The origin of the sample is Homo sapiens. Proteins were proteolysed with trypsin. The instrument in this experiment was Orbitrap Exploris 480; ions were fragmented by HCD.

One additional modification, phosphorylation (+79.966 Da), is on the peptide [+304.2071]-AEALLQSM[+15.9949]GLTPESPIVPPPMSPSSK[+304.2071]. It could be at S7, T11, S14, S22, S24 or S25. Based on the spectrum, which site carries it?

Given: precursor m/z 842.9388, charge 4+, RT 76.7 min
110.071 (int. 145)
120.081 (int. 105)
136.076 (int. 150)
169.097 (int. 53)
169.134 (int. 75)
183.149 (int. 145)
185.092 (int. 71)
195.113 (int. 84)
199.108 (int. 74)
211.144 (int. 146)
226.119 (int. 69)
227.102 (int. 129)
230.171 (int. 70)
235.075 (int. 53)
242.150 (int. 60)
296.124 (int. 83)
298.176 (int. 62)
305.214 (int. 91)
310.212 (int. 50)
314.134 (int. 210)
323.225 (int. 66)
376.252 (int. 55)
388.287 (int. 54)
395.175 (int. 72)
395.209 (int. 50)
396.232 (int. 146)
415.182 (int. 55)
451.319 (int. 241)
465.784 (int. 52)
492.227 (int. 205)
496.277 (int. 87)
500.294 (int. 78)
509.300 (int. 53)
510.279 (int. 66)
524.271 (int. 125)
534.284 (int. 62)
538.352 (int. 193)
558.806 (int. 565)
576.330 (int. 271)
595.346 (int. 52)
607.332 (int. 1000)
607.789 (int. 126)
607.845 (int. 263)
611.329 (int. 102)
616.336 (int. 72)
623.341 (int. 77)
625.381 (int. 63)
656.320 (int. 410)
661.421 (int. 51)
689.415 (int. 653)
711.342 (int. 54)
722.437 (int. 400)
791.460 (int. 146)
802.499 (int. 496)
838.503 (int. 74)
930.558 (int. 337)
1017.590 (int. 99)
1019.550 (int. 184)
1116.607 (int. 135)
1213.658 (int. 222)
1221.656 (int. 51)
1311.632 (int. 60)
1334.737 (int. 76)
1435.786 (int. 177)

For y(3) at 625.381 and y(4) at 722.437, S22 gives a match and placement on S24 gives none. What is seen for y(2) at 538.352, y(3) at 625.381 and y(4) at 722.437 fits S22 and does not fit S25. Putting the modification on S22 matches y(8)^2 at 607.789, y(9)^2 at 656.320 and y(9) at 1311.632; putting it on S14 does not. The peptide is [+304.2071]-AEALLQSM[+15.9949]GLTPESPIVPPPMS[+79.9663]PSSK[+304.2071]; the site is S22.

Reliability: almost certain
Interpreted peaks: y(9)-H3PO4^2 (607.33) | b(4) (689.42) | y(8)-H3PO4^2 (558.81) | b(5) (802.50) | y(9)^2 (656.32) | y(4) (722.44) | b(6) (930.56) | b(3) (576.33) | y(1) (451.32) | y(9)-H3PO4 (1213.66) | PES internal (314.13) | y(2) (538.35) | y(7)-H3PO4 (1019.55) | b(11) (1435.79) | y(5)-H3PO4^2 (396.23) | PI internal (211.14) | y(5)-H3PO4 (791.46) | PI-CO internal (183.15) | y(8)-H3PO4 (1116.61) | PE internal (227.10) | y(8)^2 (607.79) | PESPI internal (524.27) | b(7) (1017.59) | whole tag (305.21) | PP internal (195.11) | PES-H2O internal (296.12) | PESPIV internal (623.34) | b(10) (1334.74) | TP internal (199.11) | SP internal (185.09) | y(7)-H3PO4^2 (510.28) | y(3) (625.38) | SPI internal (298.18) | y(9) (1311.63) | LQ internal (242.15) | b(1) (376.25) | TPES internal (415.18) | SM[+15.9949] internal (235.08) | b(9) (1221.66) | a(4) (661.42) | PIV internal (310.21)